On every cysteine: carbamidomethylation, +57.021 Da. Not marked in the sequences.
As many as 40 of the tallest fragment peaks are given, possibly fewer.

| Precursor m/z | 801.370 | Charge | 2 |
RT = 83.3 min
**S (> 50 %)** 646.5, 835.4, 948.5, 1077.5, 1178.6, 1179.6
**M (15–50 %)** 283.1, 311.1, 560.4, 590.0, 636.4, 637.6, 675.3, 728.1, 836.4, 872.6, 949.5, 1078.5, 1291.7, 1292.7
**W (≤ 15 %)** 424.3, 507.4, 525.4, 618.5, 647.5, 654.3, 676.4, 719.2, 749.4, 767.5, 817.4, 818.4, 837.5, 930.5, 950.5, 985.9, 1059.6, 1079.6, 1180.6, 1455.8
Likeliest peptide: FYLTEICDEFHK
ID confidence: very strong
Lower-ranked matches: -
Calculated monoisotopic mass: 1600.7232 Da; Intensity explained: 89%; Bond coverage: 9 of 11; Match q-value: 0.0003; From protein: Uncharacterized protein (mhp487, Q600G8); Position in protein: 9-20; Precursor neutral mass: 1600.725 Da
Peaks accounted for: y4 = 560.4 | y5 = 675.3 | y6 = 835.4 | y7 = 948.5 | y8 = 1077.5 | y9 = 1178.6 | y9(2+) = 590.0 | y10 = 1291.7 | y10(2+) = 646.5 | y11(2+) = 728.1 | b2 = 311.1 | b3 = 424.3 | b4 = 525.4 | b5 = 654.3 | b6 = 767.5 | b11 = 1455.8 | y6-H2O = 817.4 | y7-H2O = 930.5 | y8-H2O = 1059.6 | y10-H2O(2+) = 637.6 | b4-H2O = 507.4 | b5-H2O = 636.4 | b6-H2O = 749.4 | a2 = 283.1 | y5+i = 676.4 | y6+i = 836.4 | y7+i = 949.5 | y8+i = 1078.5 | y9+i = 1179.6 | y10+i = 1292.7

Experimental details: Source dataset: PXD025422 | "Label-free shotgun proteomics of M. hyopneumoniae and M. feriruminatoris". Species in the dataset: Mesomycoplasma hyopneumoniae 232 and Mycoplasma feriruminatoris. Sample conditions: strain: 232; material: cells; medium: Hayflick medium without glucose with 0.5% sodium pyruvate; time: 48 h growth. Proteins were cut into peptides with trypsin. Setup: LTQ Orbitrap Velos, CID. Fragments were measured at unit resolution, so match them within 0.5 m/z.